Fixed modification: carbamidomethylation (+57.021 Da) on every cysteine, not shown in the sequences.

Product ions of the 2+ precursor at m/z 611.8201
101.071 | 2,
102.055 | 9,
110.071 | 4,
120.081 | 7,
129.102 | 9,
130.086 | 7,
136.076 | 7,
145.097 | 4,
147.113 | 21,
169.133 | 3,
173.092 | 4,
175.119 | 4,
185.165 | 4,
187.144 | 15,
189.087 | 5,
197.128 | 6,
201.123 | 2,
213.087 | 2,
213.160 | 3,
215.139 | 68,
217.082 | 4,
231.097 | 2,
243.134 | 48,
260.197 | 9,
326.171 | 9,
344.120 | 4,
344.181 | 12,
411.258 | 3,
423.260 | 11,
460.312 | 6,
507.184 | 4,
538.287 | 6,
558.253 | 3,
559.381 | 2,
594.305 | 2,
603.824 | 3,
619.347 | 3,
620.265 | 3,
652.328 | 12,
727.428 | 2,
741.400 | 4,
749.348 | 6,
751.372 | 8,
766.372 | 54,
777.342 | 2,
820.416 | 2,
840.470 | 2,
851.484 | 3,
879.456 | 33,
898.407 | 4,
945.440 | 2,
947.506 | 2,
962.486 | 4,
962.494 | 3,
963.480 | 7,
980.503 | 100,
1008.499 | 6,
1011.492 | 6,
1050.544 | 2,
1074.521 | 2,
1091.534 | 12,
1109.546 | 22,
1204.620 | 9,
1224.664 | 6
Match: LQ[Deamidated]TLNNDYLK
Posterior probability: 0.99
PTMs: deamidation on Q2
Elemental formula: C54H87N13O19
Monoisotopic mass: 1221.6241 Da
Bonds covered: 9 of 9
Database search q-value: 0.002
Measured neutral mass: 1221.626 Da
Residues whose order the peaks leave open: none
Fragment ions:
101.071 | 2 <?>,
102.055 | 9 <?>,
110.071 | 4 <?>,
120.081 | 7 <?>,
129.102 | 9 <y1-18>,
130.086 | 7 <y1-17>,
136.076 | 7 <imm(Y)>,
145.097 | 4 <?>,
147.113 | 21 <y1>,
169.133 | 3 <?>,
173.092 | 4 <?>,
175.119 | 4 <?>,
185.165 | 4 <?>,
187.144 | 15 <?>,
189.087 | 5 <?>,
197.128 | 6 <?>,
201.123 | 2 <?>,
213.087 | 2 <int(Q[Deamidated]T-18)>,
213.160 | 3 <?>,
215.139 | 68 <a2>,
217.082 | 4 <?>,
231.097 | 2 <int(Q[Deamidated]T)>,
243.134 | 48 <b2>,
260.197 | 9 <y2>,
326.171 | 9 <b3-18>,
344.120 | 4 <int(NND)>,
344.181 | 12 <b3>,
411.258 | 3 <?>,
423.260 | 11 <y3>,
460.312 | 6 <?>,
507.184 | 4 <int(NNDY)>,
538.287 | 6 <y4>,
558.253 | 3 <?>,
559.381 | 2 <?>,
594.305 | 2 <?>,
603.824 | 3 <?>,
619.347 | 3 <?>,
620.265 | 3 <?>,
652.328 | 12 <y5>,
727.428 | 2 <?>,
741.400 | 4 <?>,
749.348 | 6 <y6-17>,
751.372 | 8 <?>,
766.372 | 54 <y6>,
777.342 | 2 <?>,
820.416 | 2 <?>,
840.470 | 2 <?>,
851.484 | 3 <?>,
879.456 | 33 <y7>,
898.407 | 4 <?>,
945.440 | 2 <?>,
947.506 | 2 <?>,
962.486 | 4 <?>,
962.494 | 3 <y8-18>,
963.480 | 7 <y8-17>,
980.503 | 100 <y8>,
1008.499 | 6 <?>,
1011.492 | 6 <?>,
1050.544 | 2 <?>,
1074.521 | 2 <?>,
1091.534 | 12 <y9-18>,
1109.546 | 22 <y9>,
1204.620 | 9 <?>,
1224.664 | 6 <?>

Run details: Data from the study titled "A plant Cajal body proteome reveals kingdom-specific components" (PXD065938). The sample material stems from Nicotiana benthamiana. Cleaved with trypsin. Multiply charged fragments may be listed at their singly charged m/z, since the data were charge-deconvoluted.